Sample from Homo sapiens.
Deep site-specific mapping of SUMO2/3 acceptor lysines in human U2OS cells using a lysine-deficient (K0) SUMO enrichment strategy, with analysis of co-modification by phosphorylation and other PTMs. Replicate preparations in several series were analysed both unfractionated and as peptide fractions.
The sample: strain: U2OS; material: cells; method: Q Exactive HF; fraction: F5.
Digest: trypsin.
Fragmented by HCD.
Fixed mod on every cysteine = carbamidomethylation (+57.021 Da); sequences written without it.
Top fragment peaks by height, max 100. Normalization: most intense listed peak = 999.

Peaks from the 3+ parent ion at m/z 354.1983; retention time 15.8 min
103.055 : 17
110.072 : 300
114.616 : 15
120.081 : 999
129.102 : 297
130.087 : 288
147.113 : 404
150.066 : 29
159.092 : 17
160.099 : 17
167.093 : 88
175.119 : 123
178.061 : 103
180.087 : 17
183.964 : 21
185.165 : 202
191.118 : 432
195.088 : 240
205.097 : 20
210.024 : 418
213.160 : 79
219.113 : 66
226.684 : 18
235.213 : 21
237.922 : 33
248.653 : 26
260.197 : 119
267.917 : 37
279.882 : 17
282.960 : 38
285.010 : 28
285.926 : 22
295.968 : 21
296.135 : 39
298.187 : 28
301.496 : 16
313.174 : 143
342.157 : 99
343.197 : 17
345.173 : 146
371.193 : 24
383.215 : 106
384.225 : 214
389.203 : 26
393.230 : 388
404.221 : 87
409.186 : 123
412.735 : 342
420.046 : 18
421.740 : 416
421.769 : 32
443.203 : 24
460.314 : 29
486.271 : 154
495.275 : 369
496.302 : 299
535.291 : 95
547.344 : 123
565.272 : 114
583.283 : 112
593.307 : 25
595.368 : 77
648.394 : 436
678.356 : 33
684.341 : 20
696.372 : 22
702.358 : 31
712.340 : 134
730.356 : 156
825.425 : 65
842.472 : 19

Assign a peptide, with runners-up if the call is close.
AFGHTSSLIK
ID confidence: very high, 99%

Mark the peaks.
| m/z | ion |
|---|---|
| 110.07 | H immonium |
| 120.08 | F immonium |
| 129.10 | y1-H2O |
| 130.09 | y1-NH3 |
| 147.11 | y1 |
| 167.09 | int. GH-CO |
| 191.12 | a2 |
| 195.09 | int. GH |
| 205.10 | int. FG |
| 219.11 | b2 |
| 260.20 | y2 |
| 296.14 | int. GHT |
| 342.16 | int. FGH |
| 384.23 | y7-H2O++ |
| 389.20 | int. TSSL |
| 393.23 | y7++ |
| 412.74 | y8-H2O++ |
| 421.74 | y8++ |
| 443.20 | int. FGHT |
| 460.31 | y4 |
| 486.27 | y9-H2O++ |
| 495.28 | y9++ |
| 547.34 | y5 |
| 648.39 | y6 |
| 842.47 | y8 |

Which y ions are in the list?
y1, y2, y4, y5, y6, y7, y8 and y9.